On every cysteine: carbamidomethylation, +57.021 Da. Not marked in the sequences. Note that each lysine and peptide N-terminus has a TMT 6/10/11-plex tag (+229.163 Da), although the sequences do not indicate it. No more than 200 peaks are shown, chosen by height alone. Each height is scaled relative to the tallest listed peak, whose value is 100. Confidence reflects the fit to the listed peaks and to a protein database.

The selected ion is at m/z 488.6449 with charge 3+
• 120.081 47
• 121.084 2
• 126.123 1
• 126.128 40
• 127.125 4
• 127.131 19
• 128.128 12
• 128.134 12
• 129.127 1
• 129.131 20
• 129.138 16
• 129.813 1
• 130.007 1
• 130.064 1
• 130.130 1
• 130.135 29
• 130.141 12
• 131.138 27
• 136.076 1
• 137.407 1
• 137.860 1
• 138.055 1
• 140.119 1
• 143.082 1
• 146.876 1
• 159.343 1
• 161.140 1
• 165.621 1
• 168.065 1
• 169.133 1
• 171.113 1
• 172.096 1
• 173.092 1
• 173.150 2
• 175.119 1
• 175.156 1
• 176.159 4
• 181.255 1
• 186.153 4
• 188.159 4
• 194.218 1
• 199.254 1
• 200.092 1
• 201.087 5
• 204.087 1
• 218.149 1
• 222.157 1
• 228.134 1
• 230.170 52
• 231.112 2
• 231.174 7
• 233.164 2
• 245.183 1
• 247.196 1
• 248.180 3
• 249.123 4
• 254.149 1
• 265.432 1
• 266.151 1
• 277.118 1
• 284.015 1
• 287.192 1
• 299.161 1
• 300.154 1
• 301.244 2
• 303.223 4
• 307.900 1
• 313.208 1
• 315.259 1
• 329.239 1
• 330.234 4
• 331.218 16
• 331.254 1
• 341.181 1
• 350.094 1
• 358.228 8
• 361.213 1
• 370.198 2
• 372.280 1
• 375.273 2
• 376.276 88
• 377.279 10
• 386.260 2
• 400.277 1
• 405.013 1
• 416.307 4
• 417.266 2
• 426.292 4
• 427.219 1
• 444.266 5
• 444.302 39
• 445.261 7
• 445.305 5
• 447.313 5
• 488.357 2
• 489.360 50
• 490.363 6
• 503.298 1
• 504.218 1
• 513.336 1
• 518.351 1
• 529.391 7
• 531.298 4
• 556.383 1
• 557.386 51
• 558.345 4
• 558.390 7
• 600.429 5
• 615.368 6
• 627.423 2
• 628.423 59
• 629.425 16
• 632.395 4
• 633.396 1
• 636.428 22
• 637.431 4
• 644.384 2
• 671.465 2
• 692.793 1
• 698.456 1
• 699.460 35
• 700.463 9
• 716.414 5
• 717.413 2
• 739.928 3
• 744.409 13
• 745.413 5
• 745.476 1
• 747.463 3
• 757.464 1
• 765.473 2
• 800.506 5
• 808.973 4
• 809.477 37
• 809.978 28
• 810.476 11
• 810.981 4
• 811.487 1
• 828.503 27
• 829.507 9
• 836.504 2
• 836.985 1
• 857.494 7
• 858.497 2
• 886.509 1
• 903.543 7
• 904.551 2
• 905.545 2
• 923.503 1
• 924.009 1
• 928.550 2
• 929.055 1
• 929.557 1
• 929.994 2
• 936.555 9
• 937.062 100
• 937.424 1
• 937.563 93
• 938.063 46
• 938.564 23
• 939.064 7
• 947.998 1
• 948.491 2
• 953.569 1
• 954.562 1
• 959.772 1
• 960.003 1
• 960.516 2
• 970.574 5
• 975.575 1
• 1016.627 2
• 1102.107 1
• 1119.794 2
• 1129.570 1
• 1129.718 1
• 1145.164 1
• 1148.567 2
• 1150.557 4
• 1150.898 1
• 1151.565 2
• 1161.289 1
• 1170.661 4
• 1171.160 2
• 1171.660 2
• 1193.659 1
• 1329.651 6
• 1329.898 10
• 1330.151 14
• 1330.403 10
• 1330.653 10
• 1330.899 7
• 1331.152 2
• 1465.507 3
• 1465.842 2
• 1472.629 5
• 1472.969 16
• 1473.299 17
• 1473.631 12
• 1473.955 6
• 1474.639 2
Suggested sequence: TLLAAEFLK, 0.99
PTMs: only the fixed ones | Chemical formula: C64[13C]8H120N12[15N]2O17 | Bonds covered: 8 of 8 | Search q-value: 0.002 | Organism: Homo sapiens | Observed mass: 1462.913 Da | Termini: one end was not made by the enzyme
Marked peaks:
mz,ion
376.276,y1
245.183,y2^2+
636.428,y3
765.473,y4
836.504,y5
331.218,b1
444.302,b2
557.386,b3
628.423,b4
699.460,b5
828.503,b6
975.575,b7
747.463,y4-18
426.292,b2-18
303.223,a1
416.307,a2
529.391,a3
600.429,a4
671.465,a5
800.506,a6
143.082,AA internal
173.092,AE-28 internal
201.087,AE internal
249.123,EF-28 internal
277.118,EF internal
120.081,immonium F
230.170,whole tag
126.123,tag reporter
126.128,tag reporter
127.125,tag reporter
127.131,tag reporter
128.128,tag reporter
128.134,tag reporter
129.127,tag reporter
129.131,tag reporter
129.138,tag reporter
130.130,tag reporter
130.135,tag reporter
130.141,tag reporter
131.138,tag reporter
121.084,immonium F 13C
231.174,whole tag 13C
377.279,y1 13C
445.305,b2 13C
558.390,b3 13C
629.425,b4 13C
637.431,y3 13C
700.463,b5 13C
829.507,b6 13C

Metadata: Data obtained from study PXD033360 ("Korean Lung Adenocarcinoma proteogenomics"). The origin of the sample is Homo sapiens. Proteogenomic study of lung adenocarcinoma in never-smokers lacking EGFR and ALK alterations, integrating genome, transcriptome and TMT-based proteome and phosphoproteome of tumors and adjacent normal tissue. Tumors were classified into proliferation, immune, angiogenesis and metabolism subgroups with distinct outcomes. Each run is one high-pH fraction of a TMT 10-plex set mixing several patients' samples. Conditions of this sample: material: lung tissue; clinical group: never-smoker lung adenocarcinoma without EGFR or ALK alteration; extract: tryptic peptides, high-pH reversed-phase fraction, global proteome; fraction: 22. Cleavage enzyme: trypsin. Setup: Q Exactive, HCD.